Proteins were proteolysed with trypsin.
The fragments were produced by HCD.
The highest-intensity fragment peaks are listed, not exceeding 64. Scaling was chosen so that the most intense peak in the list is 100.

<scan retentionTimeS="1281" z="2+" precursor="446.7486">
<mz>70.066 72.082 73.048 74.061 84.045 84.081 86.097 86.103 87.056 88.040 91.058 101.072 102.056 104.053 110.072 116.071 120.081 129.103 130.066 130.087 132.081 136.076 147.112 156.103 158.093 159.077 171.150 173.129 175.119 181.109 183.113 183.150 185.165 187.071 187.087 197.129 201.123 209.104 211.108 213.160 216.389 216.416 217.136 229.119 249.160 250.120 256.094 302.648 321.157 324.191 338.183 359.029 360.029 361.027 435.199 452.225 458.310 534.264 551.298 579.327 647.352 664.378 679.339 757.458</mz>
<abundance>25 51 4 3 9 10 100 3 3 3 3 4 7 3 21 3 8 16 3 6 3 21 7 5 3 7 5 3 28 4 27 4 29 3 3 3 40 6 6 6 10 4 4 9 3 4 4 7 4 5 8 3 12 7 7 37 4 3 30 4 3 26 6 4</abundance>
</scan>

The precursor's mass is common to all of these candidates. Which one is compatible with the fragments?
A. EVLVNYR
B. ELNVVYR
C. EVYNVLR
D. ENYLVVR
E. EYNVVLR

Answer: A
Per candidate, the matched b and y ions number 6 for A, 2 for B, 3 for C, 1 for D and 1 for E.

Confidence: 99%
Peaks accounted for:
175.119	y1+
338.183	y2+
452.225	y3+
551.298	y4+
664.378	y5+
229.119	b2+
158.093	y1-NH3+
321.157	y2-NH3+
435.199	y3-NH3+
534.264	y4-NH3+
647.352	y5-NH3+
211.108	b2-H2O+
324.191	b3-H2O+
102.056	a1+
201.123	a2+
185.165	int(VL-CO)
213.160	int(VL)
72.082	Imm-V
84.045	Imm-E-H2O
86.097	Imm-L/I
87.056	Imm-N
136.076	Imm-Y